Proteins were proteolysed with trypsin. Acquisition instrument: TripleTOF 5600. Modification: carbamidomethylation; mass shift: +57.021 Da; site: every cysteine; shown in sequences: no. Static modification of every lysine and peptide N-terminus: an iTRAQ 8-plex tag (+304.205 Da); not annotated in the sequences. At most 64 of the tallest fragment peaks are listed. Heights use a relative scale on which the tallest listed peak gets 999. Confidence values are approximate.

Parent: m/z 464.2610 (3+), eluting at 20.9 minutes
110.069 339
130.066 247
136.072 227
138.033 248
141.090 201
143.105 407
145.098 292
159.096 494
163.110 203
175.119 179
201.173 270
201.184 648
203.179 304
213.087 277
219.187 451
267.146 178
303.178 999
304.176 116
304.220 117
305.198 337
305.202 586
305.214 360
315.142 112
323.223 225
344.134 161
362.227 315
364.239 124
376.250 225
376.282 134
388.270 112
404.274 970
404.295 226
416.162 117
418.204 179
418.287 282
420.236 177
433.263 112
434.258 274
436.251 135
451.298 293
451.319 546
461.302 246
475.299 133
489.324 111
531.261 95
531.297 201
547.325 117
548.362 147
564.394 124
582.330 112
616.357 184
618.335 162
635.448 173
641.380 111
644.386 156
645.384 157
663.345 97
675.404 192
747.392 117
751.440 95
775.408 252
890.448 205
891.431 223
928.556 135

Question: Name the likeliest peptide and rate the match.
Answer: VPN[Deamidated]MILDQR
Confidence: secure
Other possibilities: none in contention

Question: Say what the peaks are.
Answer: 175.119: y1; 303.178: y2; 418.204: y3; 531.297: y4; 775.408: y6; 890.448: y7; 404.274: b1; 616.357: b3; 747.392: b4; 376.282: a1; 305.214: intact tag

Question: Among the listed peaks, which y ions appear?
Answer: y1, y2, y3, y4, y6 and y7.